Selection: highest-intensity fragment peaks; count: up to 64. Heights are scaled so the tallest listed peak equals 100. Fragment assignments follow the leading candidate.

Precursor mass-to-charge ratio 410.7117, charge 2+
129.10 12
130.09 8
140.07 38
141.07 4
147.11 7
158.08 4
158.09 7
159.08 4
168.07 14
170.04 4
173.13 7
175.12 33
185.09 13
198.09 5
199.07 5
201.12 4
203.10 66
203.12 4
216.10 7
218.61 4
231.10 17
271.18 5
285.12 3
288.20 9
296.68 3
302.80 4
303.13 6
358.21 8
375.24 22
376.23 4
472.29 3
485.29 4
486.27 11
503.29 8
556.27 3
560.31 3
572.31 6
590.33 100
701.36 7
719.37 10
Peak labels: {"y1": 175.12, "y2": 288.20, "y3": 375.24, "y4": 503.29, "y5": 590.33, "y6": 719.37, "b2": 231.10, "y1-NH3": 158.09, "y2-NH3": 271.18, "y3-NH3": 358.21, "y4-H2O": 485.29, "y4-NH3": 486.27, "y5-H2O": 572.31, "y6-H2O": 701.36, "a2": 203.10, "int. SL-CO": 173.13, "int. SQ-H2O": 198.09, "int. SL": 201.12, "int. SQ": 216.10, "int. SQS": 303.13}
Rank 1: TESQSLR [secure, 99%]
Modifications: none | Formula: C32H57N11O14 | Calculated monoisotopic mass: 819.4086 Da | Precursor mass error: +0.2 ppm | Explained intensity: 70% | Bond coverage: 6 of 6 | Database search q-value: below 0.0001 | Source protein: Lipoprotein (PMI2541, B4EXE0) | Protein's organism: Proteus mirabilis

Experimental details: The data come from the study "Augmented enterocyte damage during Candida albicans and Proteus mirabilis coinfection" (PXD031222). Organisms in this study: Candida albicans and Proteus mirabilis HI4320. Sample conditions: strain: HI4320; medium: KBM cell culture medium; treatment: none (unconditioned medium); time: 5 h. Enzymatic digestion was performed using trypsin. Tandem mass spectra were obtained on Q Exactive HF.